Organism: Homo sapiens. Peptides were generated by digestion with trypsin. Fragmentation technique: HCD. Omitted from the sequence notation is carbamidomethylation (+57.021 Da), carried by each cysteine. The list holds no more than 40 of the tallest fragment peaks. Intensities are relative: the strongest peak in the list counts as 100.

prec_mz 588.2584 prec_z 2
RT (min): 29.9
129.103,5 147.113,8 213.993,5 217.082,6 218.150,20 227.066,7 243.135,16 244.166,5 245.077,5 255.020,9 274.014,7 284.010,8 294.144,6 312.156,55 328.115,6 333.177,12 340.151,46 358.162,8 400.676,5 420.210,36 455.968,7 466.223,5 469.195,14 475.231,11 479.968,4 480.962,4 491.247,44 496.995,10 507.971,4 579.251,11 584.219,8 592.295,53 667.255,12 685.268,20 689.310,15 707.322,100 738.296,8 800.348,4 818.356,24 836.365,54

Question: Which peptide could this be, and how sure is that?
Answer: [-17.0265]-QDIEDTASDAK
Confidence: 0.99

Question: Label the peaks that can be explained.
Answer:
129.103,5 [y_1-H2O] 147.113,8 [y_1] 213.993,5 [unknown] 217.082,6 [int DT] 218.150,20 [y_2] 227.066,7 [b_2] 243.135,16 [int IE] 244.166,5 [unknown] 245.077,5 [int ED] 255.020,9 [unknown] 274.014,7 [unknown] 284.010,8 [unknown] 294.144,6 [unknown] 312.156,55 [a_3] 328.115,6 [unknown] 333.177,12 [y_3] 340.151,46 [b_3] 358.162,8 [int DIE] 400.676,5 [unknown] 420.210,36 [y_4] 455.968,7 [unknown] 466.223,5 [y_9-H2O++] 469.195,14 [b_4] 475.231,11 [y_9++] 479.968,4 [unknown] 480.962,4 [unknown] 491.247,44 [y_5] 496.995,10 [unknown] 507.971,4 [unknown] 579.251,11 [parent-H2O++] 584.219,8 [b_5] 592.295,53 [y_6] 667.255,12 [b_6-H2O] 685.268,20 [b_6] 689.310,15 [y_7-H2O] 707.322,100 [y_7] 738.296,8 [b_7-H2O] 800.348,4 [unknown] 818.356,24 [y_8-H2O] 836.365,54 [y_8]